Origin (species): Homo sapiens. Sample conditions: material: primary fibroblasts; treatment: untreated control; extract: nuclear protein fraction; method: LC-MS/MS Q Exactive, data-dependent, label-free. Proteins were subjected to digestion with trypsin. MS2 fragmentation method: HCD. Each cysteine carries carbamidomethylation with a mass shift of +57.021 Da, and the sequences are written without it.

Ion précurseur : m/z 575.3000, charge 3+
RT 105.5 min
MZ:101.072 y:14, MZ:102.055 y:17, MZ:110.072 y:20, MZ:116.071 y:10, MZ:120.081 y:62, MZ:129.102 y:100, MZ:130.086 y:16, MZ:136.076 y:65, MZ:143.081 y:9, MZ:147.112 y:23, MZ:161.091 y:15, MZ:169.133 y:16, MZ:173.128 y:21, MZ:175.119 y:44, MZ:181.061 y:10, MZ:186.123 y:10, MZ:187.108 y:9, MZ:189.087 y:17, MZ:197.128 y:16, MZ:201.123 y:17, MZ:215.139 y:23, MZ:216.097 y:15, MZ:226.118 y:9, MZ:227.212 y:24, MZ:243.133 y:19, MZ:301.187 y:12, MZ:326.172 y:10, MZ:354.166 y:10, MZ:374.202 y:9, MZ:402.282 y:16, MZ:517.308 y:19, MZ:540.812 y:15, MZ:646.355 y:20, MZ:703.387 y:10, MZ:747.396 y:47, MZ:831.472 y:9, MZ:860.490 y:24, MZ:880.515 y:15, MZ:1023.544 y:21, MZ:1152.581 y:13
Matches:
1. LSQELEYLTEDVKR via the M+1 peak	0.80
2. LSQ(+0.98)ELEYLTEDVKR	0.05
Deamidation and a 13C precursor both add about 1 Da.
From protein: Nucleoprotein TPR (TPR, P12270)
Peaks accounted for, taking the likeliest candidate: 101.072 [imm(Q)]; 102.055 [imm(E)]; 136.076 [imm(Y)]; 173.128 [a2]; 175.119 [y1]; 201.123 [b2]; 301.187 [a3]; 374.202 [y6²⁺]; 402.282 [y3]; 517.308 [y4]; 646.355 [y5]; 747.396 [y6]; 860.490 [y7]; 1023.544 [y8]; 1152.581 [y9]